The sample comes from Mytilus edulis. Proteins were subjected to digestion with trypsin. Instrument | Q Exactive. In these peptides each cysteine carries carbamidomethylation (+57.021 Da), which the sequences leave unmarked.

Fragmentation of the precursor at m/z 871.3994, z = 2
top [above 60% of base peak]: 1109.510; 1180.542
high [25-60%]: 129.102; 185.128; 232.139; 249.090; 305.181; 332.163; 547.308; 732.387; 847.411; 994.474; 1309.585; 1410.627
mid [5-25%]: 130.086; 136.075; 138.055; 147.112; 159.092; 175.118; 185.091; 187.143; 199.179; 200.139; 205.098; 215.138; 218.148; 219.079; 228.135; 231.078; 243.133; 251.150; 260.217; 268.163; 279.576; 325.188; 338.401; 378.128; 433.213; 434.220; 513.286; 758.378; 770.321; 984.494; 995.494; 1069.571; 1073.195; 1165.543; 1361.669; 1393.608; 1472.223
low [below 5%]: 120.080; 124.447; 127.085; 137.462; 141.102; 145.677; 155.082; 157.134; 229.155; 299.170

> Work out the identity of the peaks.
1180.54,y11
1109.51,y10
1410.63,y13
994.47,y9
732.39,y7
305.18,y3
1309.59,y12
847.41,y8
129.10,y1-H2O
547.31,y5
185.13,b2
249.09,int(M[Oxidation]T)
332.16,b3
147.11,y1
434.22,y4
231.08,int(M[Oxidation]T-H2O)
1393.61,y13-NH3
243.13,int(LE)
200.14,y2-H2O
130.09,y1-NH3
219.08,int(AM[Oxidation])
215.14,int(LE-CO)
268.16,b3-CH4SO
378.13,int(DFD)
433.21,b4
218.15,y2
299.17,int(GQL)
157.13,a2
120.08,immonium F

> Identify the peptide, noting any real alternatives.
IAM[Oxidation]TEADFDGQLESAK, probability 99%

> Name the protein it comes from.
E6.4.1.4A (MEDL_48741, A0A8S3TR18), residues 190 to 205 (other genes whose proteins hold it: 1).

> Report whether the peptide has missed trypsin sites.
None were missed.

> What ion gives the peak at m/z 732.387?
What appears at m/z 732.387 is y7, namely the last 7 residues (GQLESAK), charge 1+.

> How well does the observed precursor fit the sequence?
The m/z should be 871.4011 in theory, so the error is -1.9 ppm.